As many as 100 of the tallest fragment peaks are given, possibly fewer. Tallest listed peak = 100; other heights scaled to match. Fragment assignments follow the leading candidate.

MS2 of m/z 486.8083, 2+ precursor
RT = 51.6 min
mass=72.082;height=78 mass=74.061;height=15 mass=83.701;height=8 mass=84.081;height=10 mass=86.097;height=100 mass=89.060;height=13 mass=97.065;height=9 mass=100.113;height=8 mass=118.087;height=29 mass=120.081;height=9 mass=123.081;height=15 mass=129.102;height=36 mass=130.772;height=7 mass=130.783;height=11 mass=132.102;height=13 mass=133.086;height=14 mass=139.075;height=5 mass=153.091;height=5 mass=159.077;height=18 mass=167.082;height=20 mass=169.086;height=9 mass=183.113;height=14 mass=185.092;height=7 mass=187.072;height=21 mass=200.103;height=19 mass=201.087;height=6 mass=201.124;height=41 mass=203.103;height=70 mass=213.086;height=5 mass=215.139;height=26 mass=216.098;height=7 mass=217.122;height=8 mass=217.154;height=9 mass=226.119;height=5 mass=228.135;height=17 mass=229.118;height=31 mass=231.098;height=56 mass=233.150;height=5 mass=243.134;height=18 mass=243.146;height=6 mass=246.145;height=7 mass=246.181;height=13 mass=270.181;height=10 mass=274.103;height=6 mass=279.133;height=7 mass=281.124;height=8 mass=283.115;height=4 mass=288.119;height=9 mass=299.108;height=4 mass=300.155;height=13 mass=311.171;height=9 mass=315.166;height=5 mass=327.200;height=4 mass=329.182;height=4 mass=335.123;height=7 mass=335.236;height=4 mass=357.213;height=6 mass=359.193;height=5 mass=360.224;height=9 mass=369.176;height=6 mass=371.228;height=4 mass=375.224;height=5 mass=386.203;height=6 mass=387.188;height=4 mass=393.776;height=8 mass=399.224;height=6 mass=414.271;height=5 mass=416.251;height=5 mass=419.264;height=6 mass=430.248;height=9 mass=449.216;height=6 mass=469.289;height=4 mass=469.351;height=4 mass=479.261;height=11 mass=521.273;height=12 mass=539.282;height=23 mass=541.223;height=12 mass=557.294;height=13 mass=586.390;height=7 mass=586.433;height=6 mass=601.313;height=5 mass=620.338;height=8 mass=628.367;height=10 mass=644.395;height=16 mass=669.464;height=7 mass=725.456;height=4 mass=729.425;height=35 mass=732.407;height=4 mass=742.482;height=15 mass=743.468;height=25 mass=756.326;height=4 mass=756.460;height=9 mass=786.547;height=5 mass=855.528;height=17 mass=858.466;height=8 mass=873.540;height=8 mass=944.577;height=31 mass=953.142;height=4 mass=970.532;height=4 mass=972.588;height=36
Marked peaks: imm. V = 72.08 | imm. K-NH3 = 84.08 | imm. L/I = 86.10 | y1 = 118.09 | a2 = 159.08 | b2 = 187.07 | y2 = 217.15 | b3 = 274.10 | a4 = 359.19 | b4-H2O = 369.18 | b4 = 387.19 | y7++ = 393.78 | b8-H2O++ = 419.26 | internal KLKV = 469.35 | y5 = 586.43 | b6 = 628.37 | b7 = 756.46 | y7 = 786.55 | b8 = 855.53
Best match: GESLKLKVV (0.99)
Calculated mass: 971.6015 Da
Backbone bonds with an ion: 6 of 8
From protein: TIP41-like protein (TIPRL, O75663)
Residues: 122-130
Protein's organism: Homo sapiens
Observed mass: 971.602 Da

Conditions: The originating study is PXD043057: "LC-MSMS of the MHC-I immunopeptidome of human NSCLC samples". Taxon: Homo sapiens. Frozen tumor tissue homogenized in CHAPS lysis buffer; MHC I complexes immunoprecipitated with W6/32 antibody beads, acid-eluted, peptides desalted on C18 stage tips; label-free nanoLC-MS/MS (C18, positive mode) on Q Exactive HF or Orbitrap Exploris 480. Experimental condition: material: lung tumor tissue; clinical group: non-small cell lung carcinoma; extract: MHC class I immunoprecipitation (W6/32), eluted peptides. The peptides went into the measurement without being digested by a protease.